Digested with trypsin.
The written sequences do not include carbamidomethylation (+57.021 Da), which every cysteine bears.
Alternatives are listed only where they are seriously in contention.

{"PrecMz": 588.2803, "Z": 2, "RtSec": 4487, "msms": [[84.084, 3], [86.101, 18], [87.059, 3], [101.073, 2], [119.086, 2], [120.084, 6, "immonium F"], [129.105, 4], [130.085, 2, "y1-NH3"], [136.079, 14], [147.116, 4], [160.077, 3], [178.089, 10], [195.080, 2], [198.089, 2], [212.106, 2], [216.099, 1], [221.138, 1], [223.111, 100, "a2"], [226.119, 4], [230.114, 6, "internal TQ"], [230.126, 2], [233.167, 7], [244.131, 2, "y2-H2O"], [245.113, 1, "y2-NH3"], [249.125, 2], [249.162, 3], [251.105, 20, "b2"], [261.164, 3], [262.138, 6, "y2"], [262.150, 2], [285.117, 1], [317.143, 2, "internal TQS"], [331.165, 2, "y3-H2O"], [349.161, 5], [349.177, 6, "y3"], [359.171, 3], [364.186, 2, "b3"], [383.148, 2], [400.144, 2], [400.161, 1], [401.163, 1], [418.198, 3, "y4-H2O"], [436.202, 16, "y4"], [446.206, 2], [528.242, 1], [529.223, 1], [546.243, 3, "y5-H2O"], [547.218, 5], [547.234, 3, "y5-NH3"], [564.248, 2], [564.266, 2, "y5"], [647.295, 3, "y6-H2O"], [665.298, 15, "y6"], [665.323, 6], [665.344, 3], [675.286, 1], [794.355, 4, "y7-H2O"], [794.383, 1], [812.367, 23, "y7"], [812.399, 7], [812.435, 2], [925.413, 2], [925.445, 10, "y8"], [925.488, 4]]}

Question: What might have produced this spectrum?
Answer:
1. SYIFTQSSDK 99%

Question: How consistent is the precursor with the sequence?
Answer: Theoretical m/z 588.2826; mass error -3.9 ppm.

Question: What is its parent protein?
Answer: Beta sliding clamp (dnaN, O25242, Helicobacter pylori), residues 55 to 64.

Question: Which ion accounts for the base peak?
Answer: m/z 223.111 is assigned as a2, that is, the first 2 residues (SY), charge 1+, minus CO.

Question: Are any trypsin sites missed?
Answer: None were missed.